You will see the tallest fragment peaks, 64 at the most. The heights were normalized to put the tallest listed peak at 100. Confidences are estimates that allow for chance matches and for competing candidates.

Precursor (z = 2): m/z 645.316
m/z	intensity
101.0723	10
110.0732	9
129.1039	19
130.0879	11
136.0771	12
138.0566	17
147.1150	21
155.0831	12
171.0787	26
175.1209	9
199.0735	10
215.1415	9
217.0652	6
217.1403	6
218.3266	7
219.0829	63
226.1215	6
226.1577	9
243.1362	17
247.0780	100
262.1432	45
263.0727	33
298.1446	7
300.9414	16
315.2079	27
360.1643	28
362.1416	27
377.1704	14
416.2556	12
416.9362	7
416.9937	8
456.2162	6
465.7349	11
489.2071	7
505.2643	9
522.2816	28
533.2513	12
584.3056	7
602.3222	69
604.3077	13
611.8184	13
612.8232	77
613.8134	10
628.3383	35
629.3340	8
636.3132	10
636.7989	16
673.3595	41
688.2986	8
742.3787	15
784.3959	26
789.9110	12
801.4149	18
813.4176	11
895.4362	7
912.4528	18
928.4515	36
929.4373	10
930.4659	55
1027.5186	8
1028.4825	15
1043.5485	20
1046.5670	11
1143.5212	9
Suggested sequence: DMIEQAPKDDK (very strong, 99%)
Formula: C53H88N14O21S; Theoretical neutral mass: 1288.5969 Da; Matched intensity: 58%; Backbone bonds with an ion: 9 of 10; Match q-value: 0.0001; Order not fixed by the main ion series: D1-M2
Assignments: 101.0723 (imm. Q), 129.1039 (y1-H2O), 130.0879 (y1-NH3), 147.1150 (y1), 215.1415 (int. IE-CO), 219.0829 (a2), 226.1577 (int. PK), 243.1362 (int. IE), 247.0780 (b2), 262.1432 (y2), 360.1643 (b3), 377.1704 (y3), 456.2162 (int. PKDD), 465.7349 (y8(2+)), 489.2071 (b4), 505.2643 (y4), 522.2816 (y9(2+)), 584.3056 (y5-H2O), 602.3222 (y5), 636.3132 (precursor-H2O(2+)), 636.7989 (precursor-NH3(2+)), 673.3595 (y6), 688.2986 (b6), 784.3959 (y7-NH3), 801.4149 (y7), 895.4362 (b8-H2O), 912.4528 (y8-H2O), 930.4659 (y8), 1028.4825 (b9), 1043.5485 (y9), 1143.5212 (b10)

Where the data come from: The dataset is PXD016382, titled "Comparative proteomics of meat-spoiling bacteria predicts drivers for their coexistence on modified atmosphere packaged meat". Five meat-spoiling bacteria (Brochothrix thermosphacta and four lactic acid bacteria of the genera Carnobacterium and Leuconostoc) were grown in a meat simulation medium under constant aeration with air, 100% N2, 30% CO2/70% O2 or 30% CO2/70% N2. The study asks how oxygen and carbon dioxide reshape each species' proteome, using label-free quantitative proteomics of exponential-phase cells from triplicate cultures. The sample: material: bacterial cells; medium: meat simulation medium; time: exponential growth phase. Enzyme: trypsin. MS2 spectra: HCD, acquired on Q Exactive HF-X.